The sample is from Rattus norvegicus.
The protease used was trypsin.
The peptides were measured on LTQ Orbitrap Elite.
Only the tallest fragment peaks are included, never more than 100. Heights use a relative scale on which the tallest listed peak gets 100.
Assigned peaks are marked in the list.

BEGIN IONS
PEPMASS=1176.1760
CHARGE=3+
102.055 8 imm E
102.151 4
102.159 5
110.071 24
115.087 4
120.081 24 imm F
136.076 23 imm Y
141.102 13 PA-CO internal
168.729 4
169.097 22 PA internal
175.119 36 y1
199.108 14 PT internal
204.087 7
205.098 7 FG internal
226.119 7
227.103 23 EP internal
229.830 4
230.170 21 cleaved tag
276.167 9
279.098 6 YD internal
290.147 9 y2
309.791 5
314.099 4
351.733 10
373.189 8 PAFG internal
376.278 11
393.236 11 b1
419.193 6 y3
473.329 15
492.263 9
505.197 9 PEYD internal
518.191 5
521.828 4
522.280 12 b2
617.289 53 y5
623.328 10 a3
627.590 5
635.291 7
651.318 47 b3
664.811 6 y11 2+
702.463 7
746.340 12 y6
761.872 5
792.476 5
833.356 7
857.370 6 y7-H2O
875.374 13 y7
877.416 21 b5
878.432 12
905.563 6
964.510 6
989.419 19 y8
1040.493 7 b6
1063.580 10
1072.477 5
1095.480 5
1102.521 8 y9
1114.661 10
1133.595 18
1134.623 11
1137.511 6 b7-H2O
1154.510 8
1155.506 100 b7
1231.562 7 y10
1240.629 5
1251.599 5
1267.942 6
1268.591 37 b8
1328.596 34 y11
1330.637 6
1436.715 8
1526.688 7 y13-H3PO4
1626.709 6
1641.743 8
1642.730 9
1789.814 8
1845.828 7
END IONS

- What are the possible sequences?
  {"(+229.16)-YEEPEYDIPAFGFDS(+79.97)EPELNEEPTEDR": "99%"}

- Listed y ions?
  y1, y2, y3, y5, y6, y7, y8, y9, y10 and y11.